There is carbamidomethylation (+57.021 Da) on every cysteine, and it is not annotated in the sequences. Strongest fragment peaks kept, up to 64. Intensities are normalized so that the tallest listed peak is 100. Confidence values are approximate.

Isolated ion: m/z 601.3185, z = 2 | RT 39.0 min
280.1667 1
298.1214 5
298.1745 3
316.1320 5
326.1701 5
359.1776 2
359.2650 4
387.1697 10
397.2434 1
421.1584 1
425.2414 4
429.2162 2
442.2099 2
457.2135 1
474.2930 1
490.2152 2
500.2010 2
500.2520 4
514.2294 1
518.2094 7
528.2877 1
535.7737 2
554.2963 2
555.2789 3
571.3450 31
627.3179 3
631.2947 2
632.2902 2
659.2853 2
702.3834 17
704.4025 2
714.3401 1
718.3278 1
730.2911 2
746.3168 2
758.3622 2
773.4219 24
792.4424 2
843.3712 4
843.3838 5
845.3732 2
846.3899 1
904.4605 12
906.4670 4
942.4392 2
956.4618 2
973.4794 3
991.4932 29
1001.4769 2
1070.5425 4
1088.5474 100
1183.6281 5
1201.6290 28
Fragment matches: b(3)-H2O 280.1667; int(PSM-H2O) 298.1214; b(3) 298.1745; int(PSM) 316.1320; int(PDL) 326.1701; y(3) 359.2650; int(PSMA) 387.1697; int(SMAM) 421.1584; int(PDLV) 425.2414; b(4) 429.2162; int(MPDL) 457.2135; y(4) 474.2930; b(5) 500.2520; int(PSMAM) 518.2094; y(10)-H2O++ 535.7737; y(5) 571.3450; b(6) 631.2947; y(6) 702.3834; y(7) 773.4219; b(8) 843.3712; y(8) 904.4605; b(9) 956.4618; y(9)-H2O 973.4794; y(9) 991.4932; y(10)-H2O 1070.5425; y(10) 1088.5474; precursor 1201.6290
Potential peptides:
1) IPSMAMPDLVK (0.99)
Modifications: none
Chemical formula: C53H92N12O15S2
Calculated mass: 1200.6247 Da
Mass error: -1.8 ppm
Share of listed intensity explained: 84%
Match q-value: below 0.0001
Protein match: UDP-N-acetylglucosamine 4,6-dehydratase (CCNA_00233, A0A0H3C4S3)
Stretches of unproven order: V10-K11

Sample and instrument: The sample derives from Caulobacter vibrioides NA1000. Enzyme used for proteolysis: trypsin. Acquisition was done on timsTOF Pro.